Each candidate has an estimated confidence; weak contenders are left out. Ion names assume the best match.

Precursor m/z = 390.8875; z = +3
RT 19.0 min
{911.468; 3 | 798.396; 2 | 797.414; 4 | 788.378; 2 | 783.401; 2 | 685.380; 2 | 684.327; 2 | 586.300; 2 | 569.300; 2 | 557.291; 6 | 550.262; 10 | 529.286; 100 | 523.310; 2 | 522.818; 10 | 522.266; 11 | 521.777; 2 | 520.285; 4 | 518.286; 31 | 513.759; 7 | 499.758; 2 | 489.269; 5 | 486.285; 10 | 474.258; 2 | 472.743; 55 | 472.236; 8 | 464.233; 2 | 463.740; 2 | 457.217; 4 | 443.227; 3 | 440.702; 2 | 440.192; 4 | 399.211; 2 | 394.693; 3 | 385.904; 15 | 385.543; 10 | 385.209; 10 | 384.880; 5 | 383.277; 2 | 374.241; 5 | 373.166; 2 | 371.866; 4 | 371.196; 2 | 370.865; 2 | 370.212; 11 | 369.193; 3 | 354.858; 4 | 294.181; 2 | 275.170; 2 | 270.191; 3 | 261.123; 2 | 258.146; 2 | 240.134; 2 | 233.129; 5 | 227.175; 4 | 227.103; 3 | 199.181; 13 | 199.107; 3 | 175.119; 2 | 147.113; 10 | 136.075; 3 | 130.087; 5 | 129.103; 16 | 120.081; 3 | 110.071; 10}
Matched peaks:
  147.113 y1 +K
  275.170 y2 +Q
  374.241 y3 +V
  489.269 y4 +D
  788.378 y7 +PSD
  394.693 y7++
  472.743 y8++ +R
  529.286 y9++ +L
  227.175 b2 +LL
  383.277 b3 +R
  797.414 b7
  399.211 b7++
  129.103 y1-H2O
  130.087 y1-NH3
  258.146 y2-NH3
  472.236 y4-NH3
  463.740 y8-H2O++
  464.233 y8-NH3++
  520.285 y9-H2O++
  199.181 a2
  384.880 p-H2O+++
  385.209 p-NH3+++
  270.191 int. LR
  385.543 p-NH3+++ iso1
First choice: LLRPSDDVQK
Match probability: 99%
Calculated mass: 1169.6404 Da; Mass error: +0.2 ppm; Matched intensity: 58%; Neutral mass: 1169.641 Da

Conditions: Experimental condition: run type: standard. Fragmentation | HCD. Material: synthetic peptides.